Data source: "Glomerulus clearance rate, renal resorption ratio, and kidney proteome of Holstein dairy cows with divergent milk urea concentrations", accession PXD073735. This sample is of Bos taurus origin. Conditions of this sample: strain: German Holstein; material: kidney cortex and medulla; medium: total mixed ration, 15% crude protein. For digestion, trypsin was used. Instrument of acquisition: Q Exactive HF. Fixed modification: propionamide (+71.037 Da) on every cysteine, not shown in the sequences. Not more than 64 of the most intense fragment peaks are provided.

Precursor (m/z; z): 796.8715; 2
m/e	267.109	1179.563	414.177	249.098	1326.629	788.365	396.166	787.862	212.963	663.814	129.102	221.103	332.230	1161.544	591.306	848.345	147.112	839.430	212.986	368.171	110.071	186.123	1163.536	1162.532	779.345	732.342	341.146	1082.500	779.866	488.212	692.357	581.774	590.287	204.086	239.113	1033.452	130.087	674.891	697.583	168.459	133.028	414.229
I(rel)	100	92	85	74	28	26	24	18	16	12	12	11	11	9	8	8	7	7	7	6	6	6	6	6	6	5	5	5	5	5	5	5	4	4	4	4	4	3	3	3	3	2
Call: EHFPNEFTSGDGKK
Probability: 0.99
Modified residues: none | Molecular formula: C70H101N19O24 | Theoretical neutral mass: 1591.7267 Da | Bonds covered: 9 of 13 | Protein match: Beta-ureidopropionase (UPB1, A7MBE8) | Protein's organism: Bos taurus | Observed mass: 1591.728 Da | Stretches of unproven order: N5-E6, S9-D11, G12-K13
Peak assignments: H immonium at 110.071, y1-H2O at 129.102, y1-NH3 at 130.087, y1 at 147.112, internal GK at 186.123, a2 at 239.113, b2-H2O at 249.098, b2 at 267.109, y3 at 332.230, internal PNE at 341.146, b3-H2O at 396.166, b3 at 414.177, internal FPNE at 488.212, y11-NH3++ at 581.774, y11++ at 590.287, y6 at 591.306, y12++ at 663.814, y7 at 692.357, y13++ at 732.342, parent-H2O++ at 787.862, parent-NH3++ at 788.365, y8 at 839.430, y10 at 1082.500, y11-H2O at 1161.544, y11-NH3 at 1162.532, y11-NH3 iso1 at 1163.536, y11 at 1179.563, y12 at 1326.629